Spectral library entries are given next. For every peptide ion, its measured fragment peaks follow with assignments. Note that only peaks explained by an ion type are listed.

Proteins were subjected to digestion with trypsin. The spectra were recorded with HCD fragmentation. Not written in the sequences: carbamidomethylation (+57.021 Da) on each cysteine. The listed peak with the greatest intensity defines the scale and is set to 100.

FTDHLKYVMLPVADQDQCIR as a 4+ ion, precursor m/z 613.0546
159.0763 66 int. AD-CO
169.1334 36 int. PV-CO
175.1188 76 y1
187.0711 40 int. AD
197.1285 22 int. PV
244.0926 35 int. DQ
268.1652 11 int. PVA
288.2025 25 y2
346.1631 10 y5++
383.1912 28 int. PVAD
401.1861 11 y6-H2O++
410.1924 17 y6++
430.1570 9 int. ADQD
448.2332 64 y3
459.1926 9 y7-NH3++
467.7040 16 y7++
494.7112 9 y8-NH3++
501.2090 9 b4
544.2812 13 b14+++
559.2631 22 y4-NH3
568.2805 12 b9++
576.2917 100 y4
608.8038 16 p-NH3++++
624.8265 78 b10++
673.3542 28 b11++
674.2936 10 y5-NH3
691.3188 99 y5
722.8862 70 b12++
724.3795 13 b6-H2O
758.4041 47 b13++
802.3496 35 y6-NH3
815.9183 38 b14++
819.3789 25 y6
854.4110 11 y14++
879.9444 9 b15++
934.4037 21 y7
988.4161 10 y8-NH3
1004.5192 13 b8
1135.5582 9 b9
1136.5613 12 b9 iso1
1248.6460 27 b10
Conf.: 99%

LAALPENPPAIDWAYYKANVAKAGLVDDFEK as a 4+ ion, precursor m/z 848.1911
157.1327 22 a2
159.0908 11 imm. W
169.0959 7 int. PA
183.1481 5 int. LP-CO
185.1272 66 b2
186.0859 3 int. AN
195.1120 4 int. PP
199.1065 12 int. PE-CO
211.1434 11 int. LP
212.1019 5 int. NP
227.1010 27 int. PE
229.1164 4 int. ID
256.1639 91 b3
258.1429 6 y2-H2O
266.1482 8 int. PPA
341.1434 32 int. PEN
341.2523 22 a4
351.2383 3 b4-H2O
369.2458 24 b4
373.1471 4 int. DWA
423.2217 4 y3
438.1967 5 int. PENP
494.2572 10 int. PPAID
538.2470 10 y4
653.2754 6 y5
654.3240 3 int. PAIDWA
709.3873 4 b7
784.3989 7 y28++++
784.6479 7 y28++++ iso1
802.1527 6 y29++++
843.9286 9 p-NH3++++
862.1036 6 y23+++
865.4241 3 y7
884.4720 5 y16++
894.4507 24 y24+++
922.4457 10 y8
932.4639 5 y25+++
993.4841 11 y9
1001.5078 5 y18++
1007.8326 100 y27+++
1121.5762 5 y10
1135.0815 4 b21++
1192.6212 6 y11
1284.1439 4 y23-NH3++
1292.6594 7 y23++
1293.1572 15 y23++ iso1
1341.1807 12 y24++
1476.7614 4 y14
Conf.: 99%

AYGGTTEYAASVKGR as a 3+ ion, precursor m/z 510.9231
175.1187 5 y1
203.1022 4 int. TT
207.1125 63 a2
213.0869 4 int. TE-H2O
231.0975 3 int. TE
232.1398 5 y2
235.1073 19 b2
258.1435 3 int. ASV
487.2440 10 y14+++
504.9220 4 p-H2O+++
505.2494 5 p-NH3+++
541.2870 9 y10++
546.3347 7 y5
617.3712 16 y6
620.3187 9 y12++
639.8252 5 y13-H2O++
648.8293 100 y13++
688.4073 20 y7
721.3508 3 y14-H2O++
730.3631 4 y14++
730.8624 5 y14++ iso1
851.4729 20 y8
980.5142 6 y9
1081.5620 4 y10
Conf.: 99%

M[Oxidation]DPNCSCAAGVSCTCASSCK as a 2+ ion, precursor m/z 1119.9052
199.0713 7 b2-CH4SO
263.0700 22 b2
307.1431 31 y2
333.1207 8 int. TCA
372.1331 30 int. PNC
394.1752 28 y3
459.1636 12 int. PNCS
463.1959 7 y4-H2O
474.1656 13 b4
481.2067 39 y4
552.2430 26 y5
634.1944 14 b5
657.2322 10 b6-CH4SO
712.2765 33 y6
813.3256 24 y7
881.2540 7 b7
973.3485 17 y8
988.8729 60 y18++
1023.3274 17 b9
1060.3839 100 y9
1087.9038 13 p-CH4SO++
1110.8949 10 p-H2O++
1111.3959 15 p-NH3++
1159.4532 13 y10
1179.4171 24 b11
1216.4747 65 y11
1287.5133 43 y12
1358.5558 23 y13
1518.5807 26 y14
1605.6080 25 y15
1765.6401 15 y16
Conf.: 99%